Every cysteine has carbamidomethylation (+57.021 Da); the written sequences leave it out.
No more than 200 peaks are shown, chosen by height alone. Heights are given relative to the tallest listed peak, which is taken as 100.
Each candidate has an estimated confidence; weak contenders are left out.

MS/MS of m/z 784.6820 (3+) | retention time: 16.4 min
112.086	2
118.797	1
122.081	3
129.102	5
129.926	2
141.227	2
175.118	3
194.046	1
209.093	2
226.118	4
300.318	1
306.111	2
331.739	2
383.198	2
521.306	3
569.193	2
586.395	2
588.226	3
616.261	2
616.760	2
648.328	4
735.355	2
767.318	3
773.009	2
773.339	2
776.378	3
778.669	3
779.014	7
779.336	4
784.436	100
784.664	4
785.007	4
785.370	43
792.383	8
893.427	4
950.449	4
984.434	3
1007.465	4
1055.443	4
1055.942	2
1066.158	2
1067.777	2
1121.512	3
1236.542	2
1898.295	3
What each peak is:
mz,ion
175.118,y1 +R
648.328,y6
735.355,y7 +S
792.383,y8 +G
893.427,y9 +T
950.449,y10 +G
1007.465,y11 +G
1121.512,y12 +N
1236.542,y13 +D
1055.443,y22^2
588.226,b5
616.261,b12^2
226.118,b2-NH3
778.669,parent-H2O^3
112.086,imm(R-NH3)
616.760,b12^2+i
1055.942,y22^2+i
Peptide candidates:
- NKDDDKGNASADNGGTGSGSSLER (0.90)
Elemental formula: C89H146N32O43
Monoisotopic mass: 2351.0222 Da
Bonds covered: 11 of 23
Protein's organism: Marchantia polymorpha
Neutral mass: 2351.024 Da
Order not shown by the fragments: N1-K2, K6-A11, G19-E23

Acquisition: This one is from Marchantia polymorpha. Experimental condition: run type: fraction series; material: thallus with rhizoids; pooled conditions: Tak-1, Tak-2, Mpfer-1, Mpmri-1; extract: strong cation exchange fractionation; fraction: SCX fraction 6. The sample was digested using trypsin. Acquisition: HCD on Q Exactive Plus.